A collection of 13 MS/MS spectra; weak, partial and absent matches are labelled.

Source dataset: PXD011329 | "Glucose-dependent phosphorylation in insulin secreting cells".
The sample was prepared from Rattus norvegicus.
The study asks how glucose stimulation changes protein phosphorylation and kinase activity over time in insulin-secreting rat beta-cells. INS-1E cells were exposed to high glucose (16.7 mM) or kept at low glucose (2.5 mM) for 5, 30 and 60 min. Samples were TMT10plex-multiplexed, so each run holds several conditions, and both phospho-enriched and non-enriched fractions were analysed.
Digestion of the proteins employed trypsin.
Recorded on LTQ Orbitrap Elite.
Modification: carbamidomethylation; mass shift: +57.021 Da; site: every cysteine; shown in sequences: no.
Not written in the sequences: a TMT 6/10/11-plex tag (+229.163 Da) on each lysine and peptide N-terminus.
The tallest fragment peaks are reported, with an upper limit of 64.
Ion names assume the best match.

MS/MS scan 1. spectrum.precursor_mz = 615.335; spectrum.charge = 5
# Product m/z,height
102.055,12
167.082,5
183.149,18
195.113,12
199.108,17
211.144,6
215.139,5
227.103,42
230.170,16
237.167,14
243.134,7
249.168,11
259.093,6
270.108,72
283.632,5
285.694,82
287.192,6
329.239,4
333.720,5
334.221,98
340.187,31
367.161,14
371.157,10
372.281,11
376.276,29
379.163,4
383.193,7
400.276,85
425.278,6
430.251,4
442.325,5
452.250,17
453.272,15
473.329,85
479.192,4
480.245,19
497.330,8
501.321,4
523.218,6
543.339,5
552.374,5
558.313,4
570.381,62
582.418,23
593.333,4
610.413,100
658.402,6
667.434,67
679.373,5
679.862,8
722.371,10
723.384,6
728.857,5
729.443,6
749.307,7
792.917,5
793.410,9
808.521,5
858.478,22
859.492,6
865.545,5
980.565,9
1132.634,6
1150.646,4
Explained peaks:
* 102.055 = imm(E)
* 183.149 = internal-IP-CO
* 195.113 = internal-PP
* 199.108 = internal-PT
* 211.144 = internal-IP
* 215.139 = internal-EL-CO
* 227.103 = internal-PE
* 230.170 = cleaved tag
* 237.167 = y(2)++
* 243.134 = internal-EL
* 270.108 = internal-PGD
* 285.694 = y(3)++
* 287.192 = b(1)
* 334.221 = y(4)++
* 340.187 = internal-PEL
* 367.161 = internal-PGDP
* 371.157 = internal-PTGD
* 372.281 = a(2)
* 376.276 = y(1)
* 383.193 = internal-LPGD
* 400.276 = b(2)
* 453.272 = internal-PELL
* 473.329 = y(2)
* 480.245 = internal-PGDPL
* 497.330 = b(3)
* 552.374 = y(3)-H2O
* 570.381 = y(3)
* 582.418 = a(4)
* 610.413 = b(4)
* 667.434 = y(4)
* 808.521 = b(6)
* 980.565 = b(8)
Candidate: GIPLPTGDTS(+79.97)PEPELLPGDPLPPPK
Estimated confidence: very likely
Alternatives: GIPLPTGDT(+79.97)SPEPELLPGDPLPPPK (long shot)
These differ only in where the modification sits.
Molecular formula: C132[13C]8H225N28[15N]2O44P
Monoisotopic mass: 3071.6238 Da
Matched intensity: 83%
Neutral mass: 3071.639 Da

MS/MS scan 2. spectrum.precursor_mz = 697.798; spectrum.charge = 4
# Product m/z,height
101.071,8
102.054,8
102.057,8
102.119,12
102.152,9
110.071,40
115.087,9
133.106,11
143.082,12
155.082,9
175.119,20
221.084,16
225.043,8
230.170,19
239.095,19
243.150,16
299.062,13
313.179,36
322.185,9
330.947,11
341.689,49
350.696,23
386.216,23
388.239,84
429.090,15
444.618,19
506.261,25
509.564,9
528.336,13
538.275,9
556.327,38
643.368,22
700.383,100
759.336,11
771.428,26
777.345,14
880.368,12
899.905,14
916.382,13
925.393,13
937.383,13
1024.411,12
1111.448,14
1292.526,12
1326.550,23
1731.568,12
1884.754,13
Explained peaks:
* 101.071 = imm(Q)
* 102.054 = imm(E)
* 110.071 = imm(H)
* 115.087 = internal-AA-CO
* 143.082 = internal-AA
* 175.119 = y(1)
* 230.170 = cleaved tag
* 388.239 = b(2)
* 506.261 = y(4)
* 528.336 = a(4)
* 556.327 = b(4)
* 643.368 = b(5)
* 700.383 = b(6)
* 771.428 = b(7)
* 777.345 = y(7)-H3PO4
* 937.383 = y(8)-H3PO4
* 1024.411 = y(9)-H3PO4
* 1111.448 = y(10)-H3PO4
Candidate: SAPASGAAAADQHSQSSCSS(+79.97)DTTER
Estimated confidence: toss-up
Alternatives: SAPASGAAAADQHSQSSCS(+79.97)SDTTER (long shot)
These differ only in where the modification sits.
Neutral mass: 2787.163 Da

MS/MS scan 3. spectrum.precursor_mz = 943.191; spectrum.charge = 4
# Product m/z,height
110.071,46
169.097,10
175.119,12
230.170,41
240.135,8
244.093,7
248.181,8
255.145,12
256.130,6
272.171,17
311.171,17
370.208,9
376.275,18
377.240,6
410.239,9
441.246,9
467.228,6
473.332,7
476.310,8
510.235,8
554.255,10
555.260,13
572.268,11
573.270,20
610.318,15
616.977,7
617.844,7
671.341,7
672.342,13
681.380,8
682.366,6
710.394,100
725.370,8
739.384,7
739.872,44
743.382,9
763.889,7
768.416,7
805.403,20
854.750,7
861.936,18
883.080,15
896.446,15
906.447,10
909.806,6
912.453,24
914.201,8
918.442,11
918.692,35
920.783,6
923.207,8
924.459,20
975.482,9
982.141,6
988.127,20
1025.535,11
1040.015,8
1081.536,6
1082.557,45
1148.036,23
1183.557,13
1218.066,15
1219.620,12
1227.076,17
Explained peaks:
* 110.071 = imm(H)
* 175.119 = y(1)
* 230.170 = cleaved tag
* 244.093 = internal-EN
* 255.145 = y(2)-NH3
* 272.171 = y(2)
* 610.318 = y(11)++
* 617.844 = b(7)++
* 682.366 = b(8)++
* 710.394 = y(6)
* 739.872 = b(9)++
* 861.936 = b(11)++
* 896.446 = b(12)-H3PO4++
* 912.453 = y(8)
* 918.692 = p-H3PO4++++
* 975.482 = b(14)-H3PO4++
* 1025.535 = y(9)
* 1082.557 = y(10)
* 1148.036 = b(17)-H3PO4++
* 1183.557 = b(18)-H3PO4++
* 1219.620 = y(11)
* 1227.076 = b(19)-H3PO4++
Candidate: STSENKEEDMLS(+79.97)GTETDASHGLSDPNLNPR
Estimated confidence: likely
Alternatives: STSENKEEDMLSGT(+79.97)ETDASHGLSDPNLNPR (long shot)
These differ only in where the modification sits.
Neutral mass: 3768.735 Da

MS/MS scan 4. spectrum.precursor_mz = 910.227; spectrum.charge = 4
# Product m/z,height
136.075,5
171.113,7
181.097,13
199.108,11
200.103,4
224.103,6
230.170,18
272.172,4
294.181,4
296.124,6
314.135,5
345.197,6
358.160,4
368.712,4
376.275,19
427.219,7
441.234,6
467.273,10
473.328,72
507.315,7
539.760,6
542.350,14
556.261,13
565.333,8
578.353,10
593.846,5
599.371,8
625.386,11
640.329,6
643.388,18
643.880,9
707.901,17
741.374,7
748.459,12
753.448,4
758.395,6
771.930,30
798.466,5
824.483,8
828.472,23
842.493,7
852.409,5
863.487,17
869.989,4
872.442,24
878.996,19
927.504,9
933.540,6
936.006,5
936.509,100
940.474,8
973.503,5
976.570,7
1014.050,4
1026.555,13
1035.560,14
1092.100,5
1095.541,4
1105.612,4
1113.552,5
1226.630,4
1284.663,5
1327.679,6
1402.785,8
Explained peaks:
* 171.113 = internal-PT-CO
* 181.097 = internal-PT-H2O
* 199.108 = internal-PT
* 200.103 = internal-AQ
* 230.170 = cleaved tag
* 296.124 = internal-TDP-H2O
* 314.135 = internal-TDP
* 345.197 = b(1)
* 358.160 = internal-IED
* 376.275 = y(1)
* 427.219 = internal-LTDP
* 441.234 = internal-PTIE
* 467.273 = b(5)++
* 473.328 = y(2)
* 542.350 = y(3)-H3PO4
* 556.261 = internal-PTIED
* 565.333 = b(7)++
* 593.846 = b(8)++
* 640.329 = y(3)
* 707.901 = b(10)++
* 741.374 = y(4)
* 771.930 = b(11)++
* 828.472 = b(12)++
* 842.493 = y(6)-H3PO4
* 852.409 = y(5)-NH3
* 869.989 = b(13)-H2O++
* 878.996 = b(13)++
* 927.504 = b(14)-H2O++
* 933.540 = b(5)
* 936.509 = b(14)++
* 940.474 = y(6)
* 1026.555 = b(16)-H2O++
* 1035.560 = b(16)++
* 1092.100 = b(17)++
* 1284.663 = b(21)-NH3++
Candidate: DGSSKPVGVEQLTDPTIEDASLAQTS(+79.97)PK
Estimated confidence: near certain
Molecular formula: C145[13C]12H261N35[15N]3O57P
Monoisotopic mass: 3636.8744 Da
Matched intensity: 70%
Neutral mass: 3636.879 Da

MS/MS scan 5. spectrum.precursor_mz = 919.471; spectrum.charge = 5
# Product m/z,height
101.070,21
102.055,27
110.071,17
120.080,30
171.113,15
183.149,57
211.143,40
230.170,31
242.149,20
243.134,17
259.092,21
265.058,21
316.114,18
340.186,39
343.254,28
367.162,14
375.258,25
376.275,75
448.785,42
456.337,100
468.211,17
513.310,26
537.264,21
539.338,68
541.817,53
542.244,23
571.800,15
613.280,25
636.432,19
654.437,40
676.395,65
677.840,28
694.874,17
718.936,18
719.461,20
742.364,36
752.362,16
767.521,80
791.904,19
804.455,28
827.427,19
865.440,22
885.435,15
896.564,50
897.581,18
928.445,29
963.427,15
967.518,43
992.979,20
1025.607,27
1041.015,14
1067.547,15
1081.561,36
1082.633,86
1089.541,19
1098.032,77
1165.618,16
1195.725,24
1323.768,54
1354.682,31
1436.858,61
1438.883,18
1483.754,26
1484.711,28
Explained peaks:
* 101.070 = imm(Q)
* 102.055 = imm(E)
* 110.071 = imm(H)
* 171.113 = internal-GL
* 183.149 = internal-IP-CO
* 211.143 = internal-IP
* 230.170 = cleaved tag
* 242.149 = internal-LQ
* 243.134 = internal-LE
* 259.092 = internal-EE
* 265.058 = internal-PS(+79.97)
* 316.114 = internal-EEG
* 340.186 = internal-PLE
* 343.254 = b(1)
* 376.275 = y(1)
* 456.337 = b(2)
* 539.338 = y(2)
* 542.244 = internal-PLESD
* 613.280 = internal-PLESDA
* 636.432 = b(4)-H2O
* 654.437 = b(4)
* 676.395 = y(3)
* 677.840 = y(8)++
* 742.364 = y(9)++
* 767.521 = b(5)
* 791.904 = y(10)++
* 804.455 = y(4)
* 896.564 = b(6)
* 928.445 = y(13)++
* 967.518 = y(5)
* 1025.607 = b(7)
* 1081.561 = y(6)
* 1082.633 = b(8)
* 1098.032 = y(16)++
* 1323.768 = b(10)
* 1354.682 = y(8)
* 1436.858 = b(11)
Candidate: IIPTLEEGLQLPS(+79.97)PTATSQLPLESDAVECLNYQHYK
Estimated confidence: likely
Alternatives: IIPTLEEGLQLPSPTATS(+79.97)QLPLESDAVECLNYQHYK (long shot); IIPTLEEGLQLPSPT(+79.97)ATSQLPLESDAVECLNYQHYK (long shot); IIPTLEEGLQLPSPTAT(+79.97)SQLPLESDAVECLNYQHYK (long shot)
These differ only in where the modification sits.
Neutral mass: 4592.319 Da

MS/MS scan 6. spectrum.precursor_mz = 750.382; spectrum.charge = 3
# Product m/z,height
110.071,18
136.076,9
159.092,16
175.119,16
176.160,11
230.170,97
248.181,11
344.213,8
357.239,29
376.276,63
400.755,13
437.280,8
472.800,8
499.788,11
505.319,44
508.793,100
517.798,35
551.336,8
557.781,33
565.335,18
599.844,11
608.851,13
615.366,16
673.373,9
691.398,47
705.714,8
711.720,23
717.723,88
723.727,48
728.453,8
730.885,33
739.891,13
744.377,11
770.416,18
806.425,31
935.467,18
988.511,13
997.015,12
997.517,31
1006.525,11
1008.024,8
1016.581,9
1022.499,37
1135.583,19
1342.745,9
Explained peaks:
* 159.092 = imm(W)
* 230.170 = cleaved tag
* 357.239 = b(3)-H3PO4++
* 376.276 = y(1)
* 400.755 = b(4)-H3PO4++
* 505.319 = y(2)
* 508.793 = b(6)-H3PO4++
* 557.781 = b(6)++
* 565.335 = b(7)-H3PO4++
* 608.851 = b(8)-H3PO4++
* 673.373 = b(9)-H3PO4++
* 691.398 = y(3)
* 717.723 = p-H3PO4+++
* 730.885 = b(10)-H3PO4++
* 744.377 = p-H2O+++
* 806.425 = y(4)
* 935.467 = y(5)
* 1016.581 = b(6)-H3PO4
* 1022.499 = y(6)
* 1135.583 = y(7)
Candidate: KGS(+79.97)STDISEDWEK
Estimated confidence: very likely
Alternatives: KGSS(+79.97)TDISEDWEK (long shot)
These differ only in where the modification sits.
Molecular formula: C86[13C]12H157N19[15N]3O35P
Monoisotopic mass: 2248.1233 Da
Matched intensity: 66%
Neutral mass: 2248.124 Da

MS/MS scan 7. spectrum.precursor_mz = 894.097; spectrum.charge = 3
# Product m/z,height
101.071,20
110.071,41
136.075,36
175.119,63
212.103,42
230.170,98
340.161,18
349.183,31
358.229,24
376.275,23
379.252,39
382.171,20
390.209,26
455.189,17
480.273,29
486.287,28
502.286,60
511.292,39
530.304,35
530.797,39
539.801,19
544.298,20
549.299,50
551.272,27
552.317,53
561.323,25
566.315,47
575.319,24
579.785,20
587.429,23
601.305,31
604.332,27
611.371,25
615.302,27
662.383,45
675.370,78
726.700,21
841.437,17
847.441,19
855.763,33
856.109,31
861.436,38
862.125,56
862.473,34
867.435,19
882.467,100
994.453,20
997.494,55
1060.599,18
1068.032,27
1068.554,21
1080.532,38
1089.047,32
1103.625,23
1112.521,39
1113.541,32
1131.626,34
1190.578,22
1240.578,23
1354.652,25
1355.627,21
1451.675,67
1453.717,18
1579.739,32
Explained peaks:
* 101.071 = imm(Q)
* 136.075 = imm(Y)
* 175.119 = y(1)
* 212.103 = internal-PN
* 230.170 = cleaved tag
* 340.161 = internal-PNQ
* 349.183 = y(3)
* 379.252 = b(3)-H3PO4++
* 455.189 = internal-PNQD
* 502.286 = b(5)-H3PO4++
* 530.797 = b(6)-H3PO4++
* 549.299 = y(5)
* 551.272 = b(5)++
* 566.315 = b(7)-H3PO4++
* 579.785 = b(6)++
* 587.429 = b(1)
* 615.302 = b(7)++
* 662.383 = y(6)
* 861.436 = p-H3PO4+++
* 882.467 = y(8)
* 997.494 = y(9)
* 1112.521 = y(10)
* 1131.626 = b(7)-H3PO4
* 1240.578 = y(11)
* 1451.675 = y(13)
* 1579.739 = y(15)
Candidate: KTS(+79.97)MDGAPNQDDGYLSLSSR
Estimated confidence: very likely
Alternatives: KT(+79.97)SMDGAPNQDDGYLSLSSR (long shot)
These differ only in where the modification sits.
Molecular formula: C103[13C]8H181N28[15N]2O42PS
Monoisotopic mass: 2679.2617 Da
Matched intensity: 50%
Neutral mass: 2679.269 Da

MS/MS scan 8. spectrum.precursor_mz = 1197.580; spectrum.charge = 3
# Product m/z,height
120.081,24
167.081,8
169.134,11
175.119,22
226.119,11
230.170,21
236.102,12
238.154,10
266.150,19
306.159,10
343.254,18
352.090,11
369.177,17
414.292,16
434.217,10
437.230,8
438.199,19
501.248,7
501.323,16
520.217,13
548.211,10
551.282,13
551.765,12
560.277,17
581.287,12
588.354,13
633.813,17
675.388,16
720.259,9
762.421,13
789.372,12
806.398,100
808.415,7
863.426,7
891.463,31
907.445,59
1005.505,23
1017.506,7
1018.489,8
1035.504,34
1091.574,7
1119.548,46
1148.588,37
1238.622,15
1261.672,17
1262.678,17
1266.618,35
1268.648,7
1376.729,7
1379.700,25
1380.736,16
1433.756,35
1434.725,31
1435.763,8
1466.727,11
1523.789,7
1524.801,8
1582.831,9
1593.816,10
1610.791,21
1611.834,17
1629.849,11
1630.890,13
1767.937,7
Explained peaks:
* 120.081 = imm(F)
* 175.119 = y(1)
* 226.119 = internal-PQ
* 230.170 = cleaved tag
* 306.159 = y(2)
* 343.254 = b(1)
* 352.090 = internal-PSS(+79.97)
* 369.177 = internal-PVGD
* 414.292 = b(2)
* 434.217 = y(3)
* 501.248 = internal-PQFQ
* 501.323 = b(3)
* 548.211 = internal-PSS(+79.97)PV
* 581.287 = y(4)
* 588.354 = b(4)
* 675.388 = b(5)
* 762.421 = b(6)
* 789.372 = y(6)-NH3
* 806.398 = y(6)
* 891.463 = b(7)
* 907.445 = y(7)
* 1005.505 = b(8)
* 1035.504 = y(8)
* 1119.548 = b(9)
* 1148.588 = y(9)
* 1238.622 = a(10)
* 1261.672 = y(10)
* 1262.678 = y(10) isotope
* 1266.618 = b(10)
* 1379.700 = b(11)
* 1466.727 = b(12)
* 1610.791 = b(14)
* 1611.834 = y(14)-H2O
* 1629.849 = y(14)
Candidate: IASSSSENNFLSGSPSS(+79.97)PVGDILQTPQFQMR
Estimated confidence: likely
Alternatives: IASSSSENNFLSGSPS(+79.97)SPVGDILQTPQFQMR (long shot); IASSSSENNFLSGS(+79.97)PSSPVGDILQTPQFQMR (long shot)
These differ only in where the modification sits.
Neutral mass: 3589.718 Da

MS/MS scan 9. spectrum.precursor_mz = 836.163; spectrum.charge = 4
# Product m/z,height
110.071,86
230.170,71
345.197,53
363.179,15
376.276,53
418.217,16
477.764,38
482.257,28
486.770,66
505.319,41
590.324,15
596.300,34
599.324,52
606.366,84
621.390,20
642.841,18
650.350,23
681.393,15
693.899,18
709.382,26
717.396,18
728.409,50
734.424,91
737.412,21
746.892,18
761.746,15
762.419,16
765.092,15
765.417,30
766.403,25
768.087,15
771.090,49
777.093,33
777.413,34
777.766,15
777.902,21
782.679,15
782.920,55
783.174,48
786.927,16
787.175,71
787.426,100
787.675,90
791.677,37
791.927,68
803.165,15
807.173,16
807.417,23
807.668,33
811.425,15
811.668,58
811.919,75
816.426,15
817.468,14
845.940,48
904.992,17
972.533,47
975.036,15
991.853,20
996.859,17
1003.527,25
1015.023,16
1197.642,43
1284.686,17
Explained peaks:
* 110.071 = imm(H)
* 230.170 = cleaved tag
* 345.197 = b(1)
* 363.179 = internal-PQH
* 376.276 = y(1)
* 418.217 = b(6)-H3PO4++
* 477.764 = y(6)-H2O++
* 482.257 = b(2)
* 486.770 = y(6)++
* 505.319 = y(2)
* 590.324 = y(8)-H2O++
* 596.300 = b(3)
* 599.324 = y(8)++
* 606.366 = y(3)
* 642.841 = y(9)++
* 681.393 = a(4)
* 693.899 = b(9)-H3PO4++
* 709.382 = b(4)
* 717.396 = y(4)-NH3
* 734.424 = y(4)
* 746.892 = y(11)++
* 766.403 = b(5)
* 811.668 = p-H3PO4++++
* 811.919 = p-H3PO4++++ isotope
* 816.426 = internal-PPKS(+79.97)P
* 817.468 = y(5)-H2O
* 845.940 = y(13)++
* 972.533 = y(6)
* 1197.642 = y(8)
* 1284.686 = y(9)
Candidate: DHNLGS(+79.97)PPKS(+79.97)PTHASPQHTQTEK
Estimated confidence: very likely
Alternatives: DHNLGS(+79.97)PPKSPTHAS(+79.97)PQHTQTEK (long shot); DHNLGS(+79.97)PPKSPT(+79.97)HASPQHTQTEK (long shot)
These differ only in where the modification sits.
Molecular formula: C129[13C]12H226N37[15N]3O49P2
Monoisotopic mass: 3340.6211 Da
Matched intensity: 53%
Neutral mass: 3340.623 Da

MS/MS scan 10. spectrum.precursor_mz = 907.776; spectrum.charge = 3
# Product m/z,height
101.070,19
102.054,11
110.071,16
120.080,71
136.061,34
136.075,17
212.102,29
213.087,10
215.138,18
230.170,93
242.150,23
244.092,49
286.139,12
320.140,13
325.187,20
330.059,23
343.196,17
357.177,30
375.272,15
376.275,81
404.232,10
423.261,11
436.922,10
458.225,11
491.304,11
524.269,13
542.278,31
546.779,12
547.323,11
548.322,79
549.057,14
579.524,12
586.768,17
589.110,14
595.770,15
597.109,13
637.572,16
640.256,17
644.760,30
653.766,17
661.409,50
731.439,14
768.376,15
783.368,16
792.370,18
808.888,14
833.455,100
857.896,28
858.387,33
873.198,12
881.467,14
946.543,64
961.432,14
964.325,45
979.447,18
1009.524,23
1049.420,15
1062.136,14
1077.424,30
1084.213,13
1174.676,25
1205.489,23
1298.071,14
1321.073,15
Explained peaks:
* 101.070 = imm(Q)
* 102.054 = imm(E)
* 230.170 = cleaved tag
* 286.139 = internal-LGD
* 325.187 = internal-LQT-H2O
* 343.196 = internal-LQT
* 357.177 = internal-LQD
* 376.275 = y(1)
* 404.232 = b(2)
* 458.225 = internal-TLQD
* 491.304 = y(2)
* 548.322 = y(3)
* 640.256 = b(4)-H3PO4
* 661.409 = y(4)
* 833.455 = y(6)
* 946.543 = y(7)
* 964.325 = b(6)
* 979.447 = b(7)-H3PO4
* 1049.420 = a(7)
* 1077.424 = b(7)
* 1205.489 = b(8)
Candidate: SSS(+79.97)S(+79.97)PELQTLQDILGDLGDK
Estimated confidence: very likely
Molecular formula: C104[13C]8H189N25[15N]2O46P2
Monoisotopic mass: 2720.2964 Da
Matched intensity: 48%
Neutral mass: 2720.306 Da

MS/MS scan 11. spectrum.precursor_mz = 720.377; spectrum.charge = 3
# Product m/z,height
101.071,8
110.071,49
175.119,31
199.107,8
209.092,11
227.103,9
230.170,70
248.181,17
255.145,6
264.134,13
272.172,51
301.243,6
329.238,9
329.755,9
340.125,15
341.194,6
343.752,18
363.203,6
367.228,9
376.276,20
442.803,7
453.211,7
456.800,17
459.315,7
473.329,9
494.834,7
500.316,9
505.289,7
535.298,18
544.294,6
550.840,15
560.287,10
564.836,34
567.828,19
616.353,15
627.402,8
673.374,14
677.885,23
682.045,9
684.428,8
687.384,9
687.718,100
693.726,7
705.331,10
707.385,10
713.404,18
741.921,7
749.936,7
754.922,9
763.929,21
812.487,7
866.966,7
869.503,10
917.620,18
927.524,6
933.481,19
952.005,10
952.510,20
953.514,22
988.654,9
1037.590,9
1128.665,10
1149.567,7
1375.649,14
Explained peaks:
* 175.119 = y(1)
* 199.107 = internal-TP
* 209.092 = internal-PE-H2O
* 227.103 = internal-PE
* 230.170 = cleaved tag
* 255.145 = y(2)-NH3
* 272.172 = y(2)
* 301.243 = a(1)
* 329.238 = b(1)
* 341.194 = y(3)-H3PO4
* 343.752 = b(2)++
* 456.800 = b(4)++
* 500.316 = b(5)++
* 535.298 = y(5)-H3PO4
* 564.836 = b(6)++
* 677.885 = b(8)++
* 687.718 = p-H3PO4+++
* 707.385 = y(7)-H3PO4
* 713.404 = b(9)++
* 754.922 = b(10)-H2O++
* 763.929 = b(10)++
* 933.481 = y(9)-H3PO4
* 1128.665 = b(6)
* 1375.649 = y(13)-H3PO4
Candidate: VKPESEPEATPPS(+79.97)PR
Estimated confidence: near certain
Molecular formula: C86[13C]8H154N21[15N]2O32P
Monoisotopic mass: 2158.1077 Da
Matched intensity: 53%
Neutral mass: 2158.109 Da

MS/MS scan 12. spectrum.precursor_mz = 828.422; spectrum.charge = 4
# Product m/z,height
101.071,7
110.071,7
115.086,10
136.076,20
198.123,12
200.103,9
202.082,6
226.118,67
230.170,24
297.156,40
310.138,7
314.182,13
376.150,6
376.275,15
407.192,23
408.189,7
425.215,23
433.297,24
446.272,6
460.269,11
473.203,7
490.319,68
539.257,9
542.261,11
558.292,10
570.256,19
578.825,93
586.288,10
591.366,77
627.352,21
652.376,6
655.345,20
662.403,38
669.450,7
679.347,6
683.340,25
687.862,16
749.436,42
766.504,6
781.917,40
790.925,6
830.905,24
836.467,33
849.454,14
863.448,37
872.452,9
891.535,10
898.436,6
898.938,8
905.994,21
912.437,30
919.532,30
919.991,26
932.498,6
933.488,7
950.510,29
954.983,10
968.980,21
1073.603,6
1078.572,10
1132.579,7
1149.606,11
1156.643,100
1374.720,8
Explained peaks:
* 101.071 = imm(Q)
* 110.071 = imm(H)
* 136.076 = imm(Y)
* 198.123 = internal-PQ-CO
* 200.103 = internal-QA
* 202.082 = internal-NS
* 226.118 = internal-PQ
* 230.170 = cleaved tag
* 297.156 = internal-PQA
* 310.138 = internal-PPD
* 376.150 = internal-PDY
* 376.275 = y(1)
* 407.192 = internal-PPPD
* 425.215 = internal-PQAQ
* 433.297 = y(2)
* 460.269 = b(6)++
* 473.203 = internal-PPDY
* 490.319 = y(3)
* 539.257 = internal-PQAQN
* 570.256 = internal-PPPDY
* 578.825 = b(9)-H3PO4++
* 586.288 = internal-PPDYI
* 591.366 = y(4)
* 627.352 = b(10)-H3PO4++
* 652.376 = b(3)
* 662.403 = y(5)
* 679.347 = y(12)-NH3++
* 683.340 = internal-PPPDYI
* 687.862 = y(12)++
* 781.917 = b(13)-H3PO4++
* 830.905 = b(13)++
* 836.467 = y(7)
* 863.448 = b(14)-H3PO4++
* 891.535 = a(6)
* 912.437 = b(14)++
* 919.532 = b(6)
* 919.991 = b(15)-H3PO4++
* 932.498 = y(8)-H2O
* 933.488 = y(8)-NH3
* 950.510 = y(8)
* 968.980 = b(15)++
* 1073.603 = b(8)
* 1078.572 = y(9)
* 1132.579 = y(10)-NH3
* 1149.606 = y(10)
* 1156.643 = b(9)-H3PO4
* 1374.720 = y(12)
Candidate: HERPAVPGT(+79.97)PPPDYIPQAQNSSATGGK
Estimated confidence: near certain
Molecular formula: C136[13C]8H227N38[15N]2O47P
Monoisotopic mass: 3309.6549 Da
Matched intensity: 85%
Neutral mass: 3309.659 Da

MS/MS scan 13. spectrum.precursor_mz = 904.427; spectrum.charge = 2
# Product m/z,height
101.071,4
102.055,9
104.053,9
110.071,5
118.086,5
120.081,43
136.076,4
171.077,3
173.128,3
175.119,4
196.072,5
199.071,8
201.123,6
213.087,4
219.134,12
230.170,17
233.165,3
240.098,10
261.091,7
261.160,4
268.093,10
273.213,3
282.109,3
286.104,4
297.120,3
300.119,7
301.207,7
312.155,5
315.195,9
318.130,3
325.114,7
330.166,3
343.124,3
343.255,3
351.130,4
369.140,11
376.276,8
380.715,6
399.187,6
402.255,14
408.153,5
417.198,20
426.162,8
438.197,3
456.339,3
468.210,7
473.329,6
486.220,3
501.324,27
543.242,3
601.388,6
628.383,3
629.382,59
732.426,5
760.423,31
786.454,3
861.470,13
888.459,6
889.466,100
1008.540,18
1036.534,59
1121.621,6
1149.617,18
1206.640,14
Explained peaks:
* 101.071 = imm(Q)
* 102.055 = imm(E)
* 104.053 = imm(M)
* 118.086 = y(1)
* 120.081 = imm(F)
* 201.123 = y(2)-H2O
* 219.134 = y(2)
* 230.170 = cleaved tag
* 233.165 = internal-FL-CO
* 261.091 = internal-ME
* 261.160 = internal-FL
* 273.213 = a(1)
* 301.207 = b(1)
* 330.166 = y(3)-H2O
* 402.255 = b(2)
* 417.198 = y(4)-H3PO4
* 473.329 = a(3)
* 501.324 = b(3)
* 601.388 = a(4)
* 629.382 = b(4)
* 732.426 = a(5)
* 760.423 = b(5)
* 861.470 = a(6)
* 889.466 = b(6)
* 1008.540 = a(7)
* 1036.534 = b(7)
* 1121.621 = a(8)
* 1149.617 = b(8)
* 1206.640 = b(9)
Candidate: ATVQMEFLGSS(+79.97)ETV
Estimated confidence: likely
Alternatives: ATVQMEFLGS(+79.97)SETV (long shot)
These differ only in where the modification sits.
Neutral mass: 1806.839 Da